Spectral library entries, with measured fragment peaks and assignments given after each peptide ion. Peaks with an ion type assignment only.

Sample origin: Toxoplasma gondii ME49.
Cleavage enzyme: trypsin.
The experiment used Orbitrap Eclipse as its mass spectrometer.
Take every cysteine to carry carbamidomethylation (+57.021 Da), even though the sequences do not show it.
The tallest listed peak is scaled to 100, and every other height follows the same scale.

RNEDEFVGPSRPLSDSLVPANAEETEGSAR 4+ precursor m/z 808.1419
- 1231.558/89% "y12"
- 1214.534/10% "y12-NH3"
- 1134.503/19% "y11"
- 1084.543/6% "y21-H2O²⁺"
- 1063.471/30% "y10"
- 999.999/100% "b18²⁺"
- 950.464/91% "b17²⁺"
- 949.426/20% "y9"
- 941.462/7% "b17-H2O²⁺"
- 893.926/48% "b16²⁺"
- 890.393/7% "b7"
- 884.919/24% "b16-H2O²⁺"
- 878.388/31% "y8"
- 850.409/33% "b15²⁺"
- 791.338/7% "b6"
- 749.349/30% "y7"
- 620.302/20% "y6"
- 616.285/37% "y12²⁺"
- 607.766/7% "y12-NH3²⁺"
- 519.255/9% "y5"
- 515.222/12% "b4"
- 390.212/13% "y4"
- 354.178/7% "int(PANA)"
- 283.140/20% "int(PAN)"
- 175.118/7% "y1"
- 169.097/13% "int(PA)"
- 141.102/9% "int(PA-CO)"
- 120.081/7% "imm. F"
ID confidence: 99%